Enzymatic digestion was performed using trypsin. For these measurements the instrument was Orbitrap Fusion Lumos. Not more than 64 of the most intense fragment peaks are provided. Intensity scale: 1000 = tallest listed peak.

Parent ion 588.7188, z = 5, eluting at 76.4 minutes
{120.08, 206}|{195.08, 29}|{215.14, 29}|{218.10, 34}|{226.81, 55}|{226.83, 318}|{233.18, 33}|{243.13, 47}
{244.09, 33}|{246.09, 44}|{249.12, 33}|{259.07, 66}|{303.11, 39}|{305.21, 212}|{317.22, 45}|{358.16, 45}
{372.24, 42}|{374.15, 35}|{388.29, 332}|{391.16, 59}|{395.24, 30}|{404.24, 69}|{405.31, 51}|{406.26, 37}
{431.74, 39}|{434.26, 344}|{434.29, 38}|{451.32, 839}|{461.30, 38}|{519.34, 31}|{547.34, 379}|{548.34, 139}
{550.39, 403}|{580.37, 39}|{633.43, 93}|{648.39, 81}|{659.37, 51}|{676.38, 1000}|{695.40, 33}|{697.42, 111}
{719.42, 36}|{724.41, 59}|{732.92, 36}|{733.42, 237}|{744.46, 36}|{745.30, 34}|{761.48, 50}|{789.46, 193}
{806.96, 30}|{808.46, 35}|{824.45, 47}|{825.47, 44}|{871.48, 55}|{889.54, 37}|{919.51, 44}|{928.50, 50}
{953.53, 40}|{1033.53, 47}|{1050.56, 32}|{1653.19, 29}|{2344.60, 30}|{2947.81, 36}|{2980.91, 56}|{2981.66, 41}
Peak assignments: y_1 (451.32); y_2 (550.39); y_3 (697.42); y_6 (953.53); b_1 (434.26); b_2 (547.34); b_3 (676.38); b_4 (789.46); b_6 (1033.53); b_7^2 (733.42); b_8^2 (806.96); b_9^2 (871.48); b_10^2 (928.50); y_1-NH3 (434.29); y_3-CH4SO (633.43); y_4-NH3 (808.46); y_6-CH4SO (889.54); b_7-H2O^2 (724.41); a_1 (406.26); a_2 (519.34); a_3 (648.39); internal-IE-CO (215.14); internal-NM-CO (218.10); internal-IE (243.13); internal-EN (244.09); internal-NM (246.09); internal-NMG (303.11); internal-LED (358.16); internal-NMGA (374.15); internal-FEN (391.16); internal-DK(+304.21) (548.34); internal-K(+304.21)F (580.37); internal-DK(+304.21)F (695.40); internal-EDK(+304.21)F (824.45); imm F (120.08); whole tag (305.21)
Leading candidate: (+304.21)-EIELEDK(+304.21)FENMGAQM(+15.99)VK(+304.21) (99%)
Mods: a TMTpro tag on the N-terminus, a TMTpro tag on K7, oxidation on M15 and a TMTpro tag on K17; Elemental formula: C110[13C]21H214N24[15N]6O40S2; Calculated mass: 2938.5602 Da; Error: -0.9 ppm; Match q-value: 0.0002; Measured neutral mass: 2938.558 Da; Stretches of unproven order: E5-D6, G12-Q14